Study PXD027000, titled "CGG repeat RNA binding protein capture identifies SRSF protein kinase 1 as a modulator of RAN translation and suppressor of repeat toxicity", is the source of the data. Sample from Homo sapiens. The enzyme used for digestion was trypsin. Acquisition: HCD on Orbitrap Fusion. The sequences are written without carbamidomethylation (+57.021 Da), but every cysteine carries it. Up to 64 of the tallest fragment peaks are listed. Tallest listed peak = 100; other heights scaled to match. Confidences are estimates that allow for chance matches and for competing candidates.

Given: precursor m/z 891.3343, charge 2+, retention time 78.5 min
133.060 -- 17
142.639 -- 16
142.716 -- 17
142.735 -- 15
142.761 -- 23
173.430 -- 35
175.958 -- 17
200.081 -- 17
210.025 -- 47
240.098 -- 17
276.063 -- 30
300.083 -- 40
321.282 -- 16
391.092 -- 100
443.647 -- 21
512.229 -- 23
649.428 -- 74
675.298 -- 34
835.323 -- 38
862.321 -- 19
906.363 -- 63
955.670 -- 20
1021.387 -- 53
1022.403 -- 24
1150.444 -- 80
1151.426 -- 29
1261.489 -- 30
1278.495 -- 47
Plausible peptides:
1) DCDLQEDACYNCGR[+6.0201] | 99%
Mods: a heavy SILAC label on R14
Molecular formula: C61[13C]6H102N22O29S3
Calculated mass: 1780.6546 Da
Error: -0.3 ppm
Matched intensity: 49%
Cleavages seen: 9 of 13
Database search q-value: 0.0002
Taxon: Homo sapiens
Measured neutral mass: 1780.654 Da
Residues whose order the peaks leave open: D1-C2, N11-R14
Peak labels: b3+ (391.092), y9+ (1150.444), y7+ (906.363), y8+ (1021.387), y10+ (1278.495), y6+ (835.323), y5+ (675.298), b2+ (276.063), y4+ (512.229)